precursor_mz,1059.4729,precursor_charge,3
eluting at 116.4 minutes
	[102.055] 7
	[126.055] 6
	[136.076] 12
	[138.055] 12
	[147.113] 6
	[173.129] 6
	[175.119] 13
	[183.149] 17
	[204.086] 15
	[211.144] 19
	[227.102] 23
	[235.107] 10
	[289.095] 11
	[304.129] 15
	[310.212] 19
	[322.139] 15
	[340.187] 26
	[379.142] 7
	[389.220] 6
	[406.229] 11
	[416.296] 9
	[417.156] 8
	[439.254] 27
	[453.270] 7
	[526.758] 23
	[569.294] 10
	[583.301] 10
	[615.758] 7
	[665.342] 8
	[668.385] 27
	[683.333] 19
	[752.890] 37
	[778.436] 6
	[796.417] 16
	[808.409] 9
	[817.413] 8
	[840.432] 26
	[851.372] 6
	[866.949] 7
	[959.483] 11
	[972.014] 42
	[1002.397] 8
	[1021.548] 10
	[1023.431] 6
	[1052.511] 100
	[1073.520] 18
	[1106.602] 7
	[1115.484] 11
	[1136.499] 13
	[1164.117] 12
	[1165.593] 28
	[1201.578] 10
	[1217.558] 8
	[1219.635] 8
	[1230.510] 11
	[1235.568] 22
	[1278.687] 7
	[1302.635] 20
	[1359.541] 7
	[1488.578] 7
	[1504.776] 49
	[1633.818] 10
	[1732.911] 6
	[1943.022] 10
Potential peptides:
1. C[+71.0371]GFIHEDELDEETGDITQNYINYGTTK (70%)
Precursor neutral mass: 3175.397 Da
Explained peaks: 1302.635 is y11; 683.333 is y6; 1073.520 is y9; 796.417 is y7; 136.076 is imm. Y; 406.229 is y4; 1115.484 is b9; 1230.510 is b10; 959.483 is y8; 569.294 is y5; 1201.578 is y10; 1002.397 is b8; 102.055 is imm. E; 1359.541 is b11; 615.758 is b10²⁺; 379.142 is b3; 1488.578 is b12; 147.113 is y1

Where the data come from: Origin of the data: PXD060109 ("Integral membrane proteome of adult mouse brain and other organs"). Species sampled: Mus musculus. Proteolysis: trypsin.